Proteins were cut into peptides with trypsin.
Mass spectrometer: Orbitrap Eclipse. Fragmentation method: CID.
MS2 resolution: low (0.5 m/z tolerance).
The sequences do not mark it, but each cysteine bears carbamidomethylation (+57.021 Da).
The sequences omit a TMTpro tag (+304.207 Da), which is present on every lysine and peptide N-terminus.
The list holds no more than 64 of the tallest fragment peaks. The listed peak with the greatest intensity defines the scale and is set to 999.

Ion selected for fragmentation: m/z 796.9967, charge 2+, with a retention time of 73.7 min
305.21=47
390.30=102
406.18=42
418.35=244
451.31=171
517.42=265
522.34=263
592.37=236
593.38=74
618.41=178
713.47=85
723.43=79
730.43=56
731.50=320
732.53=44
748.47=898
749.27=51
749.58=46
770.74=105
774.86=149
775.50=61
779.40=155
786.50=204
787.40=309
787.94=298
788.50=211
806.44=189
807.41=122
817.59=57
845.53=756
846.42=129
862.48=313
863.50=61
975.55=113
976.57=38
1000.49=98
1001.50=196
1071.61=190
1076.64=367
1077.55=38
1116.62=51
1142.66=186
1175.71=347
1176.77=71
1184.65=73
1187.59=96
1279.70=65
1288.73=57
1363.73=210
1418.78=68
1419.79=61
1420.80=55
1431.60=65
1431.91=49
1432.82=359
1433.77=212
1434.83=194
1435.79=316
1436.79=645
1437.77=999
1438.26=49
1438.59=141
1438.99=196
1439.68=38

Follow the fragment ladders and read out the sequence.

Precursor m/z 796.9967 at 2+ works out to 1591.979 Da neutral mass.

y-ion ladder, read starting at the C-terminus, from H2O plus a proton (19.018):
y1 451.31: +432.29 = K(+304.21)
y2 522.34: +71.03 = A
y4 748.47: +226.13 = a mass that would fit E + P, or L/I + L/I
y5 862.48: +114.01 = N
y6 975.55: +113.07 = L/I
y7 1076.64: +101.09 = T
y8 1175.71: +99.07 = V
From the end of the y ladder to the whole peptide (MH+): 417.28 = L/I with the terminal +304.21

b series read N-terminus first; origin at a proton (1.007):
b1 418.35: +417.34 = L/I with the terminal +304.21
b2 517.42: +99.07 = V
b3 618.41: +100.99 = T
b4 731.50: +113.09 = L/I
b5 845.53: +114.03 = N
b7 1071.61: +226.08 = a mass that would fit E + P, or L/I + L/I
b8 1142.66: +71.05 = A
Step from the last b ion to MH+ less water: 432.32 = K(+304.21)

That gives LVTLN{226.08}AK; these steps do not settle the rest. Leu and Ile weigh the same, so both are written L.

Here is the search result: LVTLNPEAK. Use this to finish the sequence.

PE accounts for the 226.08 gap (calc. 226.095).
The whole peptide comes to 1591.979 Da, against 1591.979 measured.

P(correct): 0.99
Marked peaks:
451.31,y1
522.34,y2
748.47,y4
862.48,y5
975.55,y6
1076.64,y7
1175.71,y8
418.35,b1
517.42,b2
618.41,b3
731.50,b4
845.53,b5
1071.61,b7
1142.66,b8
730.43,y4-H2O
713.47,b4-H2O
390.30,a1
817.59,a5
787.94,precursor-H2O^2
732.53,b4 iso1
749.27,y4 iso1
846.42,b5 iso1
863.50,y5 iso1
976.57,y6 iso1
1077.55,y7 iso1
1176.77,y8 iso1